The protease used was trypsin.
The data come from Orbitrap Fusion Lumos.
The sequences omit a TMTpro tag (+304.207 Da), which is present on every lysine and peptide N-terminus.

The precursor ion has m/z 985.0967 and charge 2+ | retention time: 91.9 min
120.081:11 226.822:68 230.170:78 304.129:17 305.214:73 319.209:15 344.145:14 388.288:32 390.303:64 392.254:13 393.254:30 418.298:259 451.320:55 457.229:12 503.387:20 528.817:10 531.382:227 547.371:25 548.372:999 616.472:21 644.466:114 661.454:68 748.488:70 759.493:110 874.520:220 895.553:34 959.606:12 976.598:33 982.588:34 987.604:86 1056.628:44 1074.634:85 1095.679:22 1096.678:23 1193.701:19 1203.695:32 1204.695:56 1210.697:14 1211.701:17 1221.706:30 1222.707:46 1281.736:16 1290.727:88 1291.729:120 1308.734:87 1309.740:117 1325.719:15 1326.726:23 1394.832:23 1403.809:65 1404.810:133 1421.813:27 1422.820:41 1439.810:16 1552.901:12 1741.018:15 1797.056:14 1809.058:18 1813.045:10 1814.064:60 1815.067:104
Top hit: LLIDDLSFSIPK [99%]
Mass error: -0.2 ppm | Intensity explained: 81% | Order not fixed by the main ion series: none
Assignments:
120.081 11 immonium F
226.822 68 ?
230.170 78 ?
304.129 17 ?
305.214 73 cleaved tag
319.209 15 ?
344.145 14 internal-IDD
388.288 32 ?
390.303 64 a1
392.254 13 ?
393.254 30 ?
418.298 259 b1
451.320 55 y1
457.229 12 internal-LIDD
503.387 20 a2
528.817 10 ?
531.382 227 b2
547.371 25 ?
548.372 999 y2
616.472 21 a3
644.466 114 b3
661.454 68 y3
748.488 70 y4
759.493 110 b4
874.520 220 b5
895.553 34 y5
959.606 12 a6
976.598 33 ?
982.588 34 y6
987.604 86 b6
1056.628 44 b7-H2O
1074.634 85 b7
1095.679 22 y7
1096.678 23 y7 isotope
1193.701 19 a8
1203.695 32 b8-H2O
1204.695 56 ?
1210.697 14 y8
1211.701 17 y8 isotope
1221.706 30 b8
1222.707 46 b8 isotope
1281.736 16 ?
1290.727 88 b9-H2O
1291.729 120 b9-H2O isotope
1308.734 87 b9
1309.740 117 b9 isotope
1325.719 15 y9
1326.726 23 y9 isotope
1394.832 23 ?
1403.809 65 b10-H2O
1404.810 133 ?
1421.813 27 b10
1422.820 41 b10 isotope
1439.810 16 ?
1552.901 12 ?
1741.018 15 ?
1797.056 14 ?
1809.058 18 ?
1813.045 10 ?
1814.064 60 ?
1815.067 104 ?